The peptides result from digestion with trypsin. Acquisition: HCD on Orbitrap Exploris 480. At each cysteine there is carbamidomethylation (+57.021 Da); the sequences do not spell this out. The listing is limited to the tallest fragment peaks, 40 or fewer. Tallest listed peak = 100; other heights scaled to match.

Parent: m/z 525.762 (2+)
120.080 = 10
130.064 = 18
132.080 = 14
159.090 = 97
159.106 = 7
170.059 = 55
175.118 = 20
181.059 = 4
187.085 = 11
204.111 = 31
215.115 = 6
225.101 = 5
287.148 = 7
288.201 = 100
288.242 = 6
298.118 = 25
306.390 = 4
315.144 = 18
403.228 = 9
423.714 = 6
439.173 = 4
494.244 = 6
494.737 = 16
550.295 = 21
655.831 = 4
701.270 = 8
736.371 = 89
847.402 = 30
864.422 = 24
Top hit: WQWFDIR
Est. probability: 0.99
Next best: none
Chemical formula: C52H67N13O11
Theoretical neutral mass: 1049.5083 Da
Matched intensity: 70%
Backbone bonds with an ion: 6 of 6
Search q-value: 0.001
Observed mass: 1049.509 Da
Order taken from the database: none
Interpreted peaks: immonium F (120.080) | immonium W (159.090) | y1 (175.118) | a2 (287.148) | y2 (288.201) | b2-NH3 (298.118) | b2 (315.144) | y3 (403.228) | y6-H2O^2+ (423.714) | y4 (550.295) | y5 (736.371) | y6-NH3 (847.402) | y6 (864.422)